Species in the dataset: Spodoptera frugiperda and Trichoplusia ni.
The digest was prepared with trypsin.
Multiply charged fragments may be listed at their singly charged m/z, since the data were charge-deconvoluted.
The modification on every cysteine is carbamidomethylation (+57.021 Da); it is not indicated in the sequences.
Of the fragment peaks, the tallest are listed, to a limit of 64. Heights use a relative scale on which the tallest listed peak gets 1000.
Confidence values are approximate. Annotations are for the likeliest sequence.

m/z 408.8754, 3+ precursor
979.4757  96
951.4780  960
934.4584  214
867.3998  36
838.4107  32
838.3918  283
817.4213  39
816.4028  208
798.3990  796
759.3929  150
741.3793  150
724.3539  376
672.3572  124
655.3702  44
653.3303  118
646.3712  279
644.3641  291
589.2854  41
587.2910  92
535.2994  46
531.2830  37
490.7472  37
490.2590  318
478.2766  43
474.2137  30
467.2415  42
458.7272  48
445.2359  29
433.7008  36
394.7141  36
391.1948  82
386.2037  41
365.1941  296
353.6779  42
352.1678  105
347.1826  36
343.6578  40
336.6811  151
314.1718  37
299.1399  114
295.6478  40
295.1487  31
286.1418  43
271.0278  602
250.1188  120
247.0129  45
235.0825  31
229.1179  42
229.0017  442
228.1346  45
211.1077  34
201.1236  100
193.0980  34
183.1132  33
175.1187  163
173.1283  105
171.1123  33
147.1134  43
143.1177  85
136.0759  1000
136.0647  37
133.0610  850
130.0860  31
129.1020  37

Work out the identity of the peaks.
133.0610 is y1, 228.1346 is b2, 365.1941 is b3, 478.2766 is b4, 535.2994 is b5, 672.3572 is b6, 336.6811 is b6^2+, 759.3929 is b7, 979.4757 is b9, 229.1179 is y2-NH3, 391.1948 is y3-H2O, 211.1077 is b2-NH3, 347.1826 is b3-H2O, 741.3793 is b7-H2O, 798.3990 is b8-H2O, 644.3641 is a6, 951.4780 is a9, 143.1177 is LG-CO internal, 171.1123 is LG internal, 136.0759 is imm Y

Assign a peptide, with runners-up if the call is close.
INHLGHSGYLN
Assignment confidence: almost certain

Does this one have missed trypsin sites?
None were missed.

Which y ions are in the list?
y1.

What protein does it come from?
Small ribosomal subunit protein RACK1 (LOC118272196, A0A2H1WAA4, Spodoptera frugiperda), residues 186 to 196.

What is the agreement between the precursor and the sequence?
The mass error is -0.3 ppm, as the calculated m/z is 408.8755.